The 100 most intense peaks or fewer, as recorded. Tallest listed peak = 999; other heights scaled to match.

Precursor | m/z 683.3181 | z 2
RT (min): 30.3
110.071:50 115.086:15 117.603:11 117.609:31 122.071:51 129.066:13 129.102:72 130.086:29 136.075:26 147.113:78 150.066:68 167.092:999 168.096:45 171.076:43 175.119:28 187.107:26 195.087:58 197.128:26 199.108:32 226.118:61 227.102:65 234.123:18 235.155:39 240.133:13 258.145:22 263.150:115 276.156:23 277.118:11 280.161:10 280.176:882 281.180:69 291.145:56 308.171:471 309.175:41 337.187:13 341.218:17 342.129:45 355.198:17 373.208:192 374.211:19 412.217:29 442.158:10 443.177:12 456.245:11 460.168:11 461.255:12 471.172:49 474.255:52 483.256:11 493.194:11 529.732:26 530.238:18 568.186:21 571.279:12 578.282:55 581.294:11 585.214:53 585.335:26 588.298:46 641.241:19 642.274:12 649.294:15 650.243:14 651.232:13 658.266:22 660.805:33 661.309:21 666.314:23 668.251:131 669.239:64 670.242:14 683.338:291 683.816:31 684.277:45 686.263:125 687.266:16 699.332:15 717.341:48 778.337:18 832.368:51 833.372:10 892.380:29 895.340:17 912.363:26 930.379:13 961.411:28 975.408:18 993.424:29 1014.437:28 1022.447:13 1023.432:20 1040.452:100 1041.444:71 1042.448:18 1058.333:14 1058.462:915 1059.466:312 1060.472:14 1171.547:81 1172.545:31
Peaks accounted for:
- y1+ +K, 147.11
- y2+ +E, 276.16
- y3+ +P, 373.21
- y4+ +T, 474.26
- y5+ +N, 588.30
- y6+ +E, 717.34
- y7+ +D, 832.37
- y8+ +E, 961.41
- y9+ +P, 1058.46
- y9++, 529.73
- y10+ +L, 1171.55
- b2+ +H[Carbamidomethyl]L, 308.17
- b5+ +PED, 649.29
- b6+ +E, 778.34
- b7+ +N, 892.38
- b8+ +T, 993.42
- y1-H2O+, 129.10
- y1-NH3+, 130.09
- y2-H2O+, 258.15
- y3-H2O+, 355.20
- y4-H2O+, 456.25
- y6-H2O+, 699.33
- y9-H2O+, 1040.45
- b8-H2O+, 975.41
- a1+, 167.09
- a2+, 280.18
- int TP, 199.11
- int PE, 227.10
- int PED, 342.13
- int DENT, 460.17
- int PEDE, 471.17
- int PEDEN, 585.21
- int PEDENT, 686.26
- immonium H, 110.07
- a1+ 13C, 168.10
- a2+ 13C, 281.18
- b2+ 13C, 309.18
- y3+ 13C, 374.21
- y9++ 13C, 530.24
- int PEDENT 13C, 687.27
- y7+ 13C, 833.37
- y9+ 13C, 1059.47
- y9+ 13C2, 1060.47
- y10+ 13C, 1172.55
Call: H[Carbamidomethyl]LPEDENTPEK (60%); or [Carbamidomethyl]-HLPEDENTPEK (30%)
Positional isomers that this scan does not fully resolve.

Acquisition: In terms of species, the sample is from Bos taurus. Sample conditions: material: rod outer segment membranes. The digesting enzyme was trypsin. Fragmentation was carried out by HCD, with Orbitrap Exploris 480 as the instrument.